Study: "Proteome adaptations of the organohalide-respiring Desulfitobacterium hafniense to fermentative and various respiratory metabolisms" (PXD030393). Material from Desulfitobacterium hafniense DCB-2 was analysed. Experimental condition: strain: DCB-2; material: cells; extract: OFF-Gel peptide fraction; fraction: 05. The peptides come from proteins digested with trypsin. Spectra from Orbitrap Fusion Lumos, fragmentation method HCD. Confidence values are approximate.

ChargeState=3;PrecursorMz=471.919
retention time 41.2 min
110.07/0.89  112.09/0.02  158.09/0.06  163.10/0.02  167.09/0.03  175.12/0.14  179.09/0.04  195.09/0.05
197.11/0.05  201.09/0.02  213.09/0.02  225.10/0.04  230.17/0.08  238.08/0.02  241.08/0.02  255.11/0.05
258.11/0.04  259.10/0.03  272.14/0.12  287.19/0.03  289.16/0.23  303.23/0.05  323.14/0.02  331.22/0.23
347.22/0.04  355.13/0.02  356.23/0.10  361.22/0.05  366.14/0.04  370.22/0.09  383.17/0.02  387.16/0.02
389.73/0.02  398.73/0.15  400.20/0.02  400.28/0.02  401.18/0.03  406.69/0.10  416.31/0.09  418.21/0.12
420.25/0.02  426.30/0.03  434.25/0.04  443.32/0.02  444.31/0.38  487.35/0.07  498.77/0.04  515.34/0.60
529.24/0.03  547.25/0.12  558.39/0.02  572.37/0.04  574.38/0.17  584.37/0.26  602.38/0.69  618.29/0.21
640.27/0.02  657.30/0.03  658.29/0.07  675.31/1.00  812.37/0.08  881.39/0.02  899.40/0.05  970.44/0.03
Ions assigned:
175.12  y1 +R
289.16  y2 +N
418.21  y3 +E
547.25  y4 +E
618.29  y5 +A
675.31  y6 +G
812.37  y7 +H
406.69  y7^2
899.40  y8 +S
970.44  y9 +A
331.22  b1 +(+229.16)-T
444.31  b2 +I
515.34  b3 +A
602.38  b4 +S
370.22  b5^2 +H
398.73  b6^2 +G
434.25  b7^2 +A
498.77  b8^2 +E
158.09  y1-NH3
272.14  y2-NH3
400.20  y3-H2O
401.18  y3-NH3
529.24  y4-H2O
657.30  y6-H2O
658.29  y6-NH3
881.39  y8-H2O
426.30  b2-H2O
584.37  b4-H2O
361.22  b5-H2O^2
389.73  b6-H2O^2
303.23  a1
416.31  a2
487.35  a3
574.38  a4
167.09  internal HG-CO
195.09  internal HG
197.11  internal SH-CO
201.09  internal AE
225.10  internal SH
241.08  internal EE-H2O
258.11  internal GAE
259.10  internal EE
387.16  internal GAEE
110.07  imm H
112.09  imm R-NH3
230.17  whole tag
Top candidate: (+229.16)-TIASHGAEENR
Conf.: very high
Other contenders: none close
Calculated mass: 1412.7211 Da; Protein: PEGA domain-containing protein (Dhaf_4294, B8FUM9); Position in protein: 292-302; Protein's organism: Desulfitobacterium hafniense; Neutral mass: 1412.735 Da; Peptide ends: one end was not made by the enzyme; Order not fixed by the main ion series: none